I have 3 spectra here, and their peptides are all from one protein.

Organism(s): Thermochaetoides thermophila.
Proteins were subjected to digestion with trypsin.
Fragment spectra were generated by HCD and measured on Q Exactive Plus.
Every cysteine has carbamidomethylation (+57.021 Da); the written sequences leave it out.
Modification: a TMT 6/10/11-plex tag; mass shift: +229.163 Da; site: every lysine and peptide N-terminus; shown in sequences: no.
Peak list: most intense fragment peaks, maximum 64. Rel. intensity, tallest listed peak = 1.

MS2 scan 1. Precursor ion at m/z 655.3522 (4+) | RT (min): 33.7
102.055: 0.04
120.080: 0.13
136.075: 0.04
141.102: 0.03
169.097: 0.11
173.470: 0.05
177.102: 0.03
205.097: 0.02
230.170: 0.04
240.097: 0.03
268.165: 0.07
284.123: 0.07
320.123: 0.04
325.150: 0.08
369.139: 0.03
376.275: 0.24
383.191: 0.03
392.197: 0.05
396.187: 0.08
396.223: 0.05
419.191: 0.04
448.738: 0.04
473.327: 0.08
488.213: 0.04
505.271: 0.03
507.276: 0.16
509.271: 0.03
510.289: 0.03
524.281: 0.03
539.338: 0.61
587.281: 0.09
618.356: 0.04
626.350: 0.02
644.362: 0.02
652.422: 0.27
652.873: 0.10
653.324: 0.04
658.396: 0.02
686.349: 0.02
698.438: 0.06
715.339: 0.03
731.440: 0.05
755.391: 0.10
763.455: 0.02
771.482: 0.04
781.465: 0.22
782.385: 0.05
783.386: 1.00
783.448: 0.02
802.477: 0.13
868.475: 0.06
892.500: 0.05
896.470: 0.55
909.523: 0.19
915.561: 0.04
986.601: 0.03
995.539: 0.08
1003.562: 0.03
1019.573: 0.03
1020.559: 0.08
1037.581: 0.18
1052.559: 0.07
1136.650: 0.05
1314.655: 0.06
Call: GGYFELVGFDPAVQQEIYK
Confidence: 99%
Fragment ions:
102.055  Imm-E
120.080  Imm-F
136.075  Imm-Y
141.102  internal-PA-CO
169.097  internal-PA
177.102  internal-GF-CO
205.097  internal-GF
230.170  tag ion
268.165  internal-PAV
284.123  internal-DPA
320.123  internal-GFD
376.275  y1
383.191  internal-DPAV
396.223  internal-PAVQ
419.191  internal-VGFD
507.276  b3
510.289  y6-H2O²⁺
524.281  internal-PAVQQ
539.338  y2
644.362  y9-NH3²⁺
652.422  y3
652.873  y9²⁺
653.324  internal-PAVQQE
755.391  a5
763.455  y4-H2O
781.465  y4
783.386  b5
868.475  a6
892.500  y5-NH3
896.470  b6
909.523  y5
995.539  b7
1019.573  y6-H2O
1020.559  y6-NH3
1037.581  y6
1052.559  b8
1136.650  y7
1314.655  b10

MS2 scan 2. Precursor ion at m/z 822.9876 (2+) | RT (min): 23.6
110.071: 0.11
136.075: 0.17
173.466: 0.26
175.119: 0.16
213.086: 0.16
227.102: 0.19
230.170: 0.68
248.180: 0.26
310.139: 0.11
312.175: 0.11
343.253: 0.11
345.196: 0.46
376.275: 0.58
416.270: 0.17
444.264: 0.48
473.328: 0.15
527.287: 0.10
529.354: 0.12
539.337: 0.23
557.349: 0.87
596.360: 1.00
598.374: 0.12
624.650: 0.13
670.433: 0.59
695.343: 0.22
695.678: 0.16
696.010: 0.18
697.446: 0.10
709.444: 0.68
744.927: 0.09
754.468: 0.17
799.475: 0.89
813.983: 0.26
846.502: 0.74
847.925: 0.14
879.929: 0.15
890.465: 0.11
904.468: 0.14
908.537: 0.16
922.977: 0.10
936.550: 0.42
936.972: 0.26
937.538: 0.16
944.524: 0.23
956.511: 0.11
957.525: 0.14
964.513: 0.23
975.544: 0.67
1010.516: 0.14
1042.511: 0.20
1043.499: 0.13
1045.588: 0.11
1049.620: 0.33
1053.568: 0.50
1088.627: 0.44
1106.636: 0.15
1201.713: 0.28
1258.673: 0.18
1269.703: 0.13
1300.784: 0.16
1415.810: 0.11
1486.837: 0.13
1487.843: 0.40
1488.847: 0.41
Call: DVLIEHLGYK
Confidence: 99%
Fragment ions:
110.071  Imm-H
136.075  Imm-Y
230.170  tag ion
345.196  b1
376.275  y1
416.270  a2
444.264  b2
529.354  a3
539.337  y2
557.349  b3
596.360  y3
670.433  b4
709.444  y4
799.475  b5
813.983  p-H2O²⁺
846.502  y5
957.525  y6-H2O
975.544  y6
1049.620  b7
1088.627  y7
1106.636  b8
1201.713  y8
1269.703  b9
1300.784  y9

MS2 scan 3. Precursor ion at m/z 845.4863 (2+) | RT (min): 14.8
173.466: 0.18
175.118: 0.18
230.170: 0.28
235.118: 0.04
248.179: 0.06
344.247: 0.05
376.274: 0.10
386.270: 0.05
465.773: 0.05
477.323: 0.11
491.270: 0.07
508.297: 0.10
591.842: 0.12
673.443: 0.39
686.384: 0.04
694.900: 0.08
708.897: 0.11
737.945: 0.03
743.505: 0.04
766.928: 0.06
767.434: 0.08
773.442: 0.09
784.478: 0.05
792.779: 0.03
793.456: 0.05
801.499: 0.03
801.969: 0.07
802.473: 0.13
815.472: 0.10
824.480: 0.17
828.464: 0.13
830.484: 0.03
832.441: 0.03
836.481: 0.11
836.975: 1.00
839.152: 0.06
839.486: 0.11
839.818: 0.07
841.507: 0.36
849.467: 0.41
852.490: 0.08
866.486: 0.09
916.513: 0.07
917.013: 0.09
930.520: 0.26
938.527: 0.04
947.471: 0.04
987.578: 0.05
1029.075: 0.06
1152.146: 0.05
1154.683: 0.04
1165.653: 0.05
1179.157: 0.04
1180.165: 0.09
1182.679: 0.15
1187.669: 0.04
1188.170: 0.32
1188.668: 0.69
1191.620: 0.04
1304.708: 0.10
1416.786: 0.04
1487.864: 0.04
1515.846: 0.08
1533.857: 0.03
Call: RLNIDNINPHVR
Confidence: 99%
Fragment ions:
175.118  y1
230.170  tag ion
235.118  internal-PH
386.270  b1
491.270  y4-NH3
508.297  y4
591.842  b8²⁺
708.897  b10²⁺
824.480  b5-NH3
832.441  y7-NH3
836.481  p-H2O²⁺
836.975  p-NH3²⁺
841.507  b5
849.467  y7
938.527  b6-NH3
947.471  y8-NH3
1154.683  a8
1165.653  b8-NH3
1182.679  b8
1191.620  y10
1304.708  y11
1416.786  b10
1487.864  a11
1515.846  b11

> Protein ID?
Glutamate pyruvate transaminase (CTHT_0044020, G0S8Z8, Chaetomium thermophilum).

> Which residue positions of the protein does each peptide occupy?
RLNIDNINPHVR (10-21), DVLIEHLGYK (90-99), GGYFELVGFDPAVQQEIYK (318-336).

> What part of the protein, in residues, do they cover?
The covered part amounts to 41 of 488 residues (8%).